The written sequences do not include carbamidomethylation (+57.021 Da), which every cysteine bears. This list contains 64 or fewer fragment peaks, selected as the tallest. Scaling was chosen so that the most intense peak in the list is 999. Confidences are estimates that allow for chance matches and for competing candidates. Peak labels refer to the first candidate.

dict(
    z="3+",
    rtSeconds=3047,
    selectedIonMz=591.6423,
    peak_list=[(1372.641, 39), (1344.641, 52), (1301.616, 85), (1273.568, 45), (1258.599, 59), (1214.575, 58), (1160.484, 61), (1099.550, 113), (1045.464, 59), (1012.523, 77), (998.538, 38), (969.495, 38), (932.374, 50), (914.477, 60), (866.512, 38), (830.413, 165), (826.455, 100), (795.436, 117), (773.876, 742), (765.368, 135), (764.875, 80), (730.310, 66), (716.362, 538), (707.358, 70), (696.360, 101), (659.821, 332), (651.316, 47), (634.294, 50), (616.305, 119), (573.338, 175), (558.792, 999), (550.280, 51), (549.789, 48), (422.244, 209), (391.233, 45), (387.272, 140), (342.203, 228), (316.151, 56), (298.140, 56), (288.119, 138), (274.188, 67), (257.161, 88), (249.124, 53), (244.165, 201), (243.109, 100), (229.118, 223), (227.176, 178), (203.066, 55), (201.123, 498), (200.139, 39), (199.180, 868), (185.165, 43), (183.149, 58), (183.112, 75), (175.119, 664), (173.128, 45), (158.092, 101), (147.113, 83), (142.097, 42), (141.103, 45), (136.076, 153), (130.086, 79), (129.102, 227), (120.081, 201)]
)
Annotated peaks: y1 +R 175.12; y2 +V 274.19; y3 +I 387.27; y5 +GE 573.34; y7²⁺ +NR 422.24; y10²⁺ +SGE 558.79; y11²⁺ +D 616.31; y12²⁺ +S 659.82; y13²⁺ +L 716.36; y14²⁺ +D 773.88; y15²⁺ +I 830.41; b2 +II 227.18; b3 +D 342.20; y1-NH3 158.09; y2-NH3 257.16; y7-NH3 826.46; y9-NH3 1012.52; y10-NH3 1099.55; y10-H2O²⁺ 549.79; y10-NH3²⁺ 550.28; y11-NH3 1214.58; y12-NH3 1301.62; y13-H2O²⁺ 707.36; y14-H2O²⁺ 764.88; y14-NH3²⁺ 765.37; a2 199.18; internal-LS-CO 173.13; internal-LS-H2O 183.11; internal-LS 201.12; internal-SD 203.07; internal-ID 229.12; internal-DLS-H2O 298.14; internal-DLS 316.15
Putative peptide: IIDLSDSGENRGEIVR, probability 0.99
Elemental formula: C73H125N23O28; Theoretical neutral mass: 1771.9064 Da; Precursor mass error: -0.8 ppm; Matched intensity: 75%; Bonds covered: 11 of 15; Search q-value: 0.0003; Source protein: Zinc carboxypeptidase family protein (TDE_0399, Q73QP4); Protein positions: 270-285; Taxon: Treponema denticola; Measured neutral mass: 1771.905 Da

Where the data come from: The sample was sourced from Treponema denticola ATCC 35405. The sample: strain: ATCC 35405. Proteins were subjected to digestion with trypsin. Data were collected on Q Exactive.